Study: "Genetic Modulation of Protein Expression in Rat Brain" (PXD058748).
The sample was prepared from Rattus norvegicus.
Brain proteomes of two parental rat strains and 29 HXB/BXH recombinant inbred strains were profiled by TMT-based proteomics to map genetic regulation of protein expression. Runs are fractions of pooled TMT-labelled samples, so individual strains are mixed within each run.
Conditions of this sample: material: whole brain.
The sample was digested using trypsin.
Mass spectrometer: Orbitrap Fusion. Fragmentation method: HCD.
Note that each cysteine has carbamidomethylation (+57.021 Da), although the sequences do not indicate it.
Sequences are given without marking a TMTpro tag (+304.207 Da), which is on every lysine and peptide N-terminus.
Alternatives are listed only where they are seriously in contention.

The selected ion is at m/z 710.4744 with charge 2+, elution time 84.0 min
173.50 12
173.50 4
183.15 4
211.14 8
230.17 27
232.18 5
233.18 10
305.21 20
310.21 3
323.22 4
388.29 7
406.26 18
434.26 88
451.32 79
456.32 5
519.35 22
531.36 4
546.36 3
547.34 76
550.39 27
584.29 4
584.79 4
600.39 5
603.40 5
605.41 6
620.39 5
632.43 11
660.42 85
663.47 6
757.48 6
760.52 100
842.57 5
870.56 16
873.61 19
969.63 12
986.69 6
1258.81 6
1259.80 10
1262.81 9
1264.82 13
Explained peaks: 451.32 = y1 +K; 550.39 = y2 +V; 663.47 = y3 +L; 760.52 = y4 +P; 873.61 = y5 +L; 986.69 = y6 +I; 434.26 = b1 +E; 547.34 = b2 +I; 660.42 = b3 +L; 757.48 = b4 +P; 870.56 = b5 +L; 969.63 = b6 +V; 406.26 = a1; 519.35 = a2; 632.43 = a3; 842.57 = a5; 183.15 = int. LP-CO; 211.14 = int. LP; 310.21 = int. PLV; 305.21 = cleaved tag
Leading candidate: EILPLVK [firm, 99%]
Modified residues: only the fixed ones
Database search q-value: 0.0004
Species: Rattus norvegicus
Observed mass: 1418.934 Da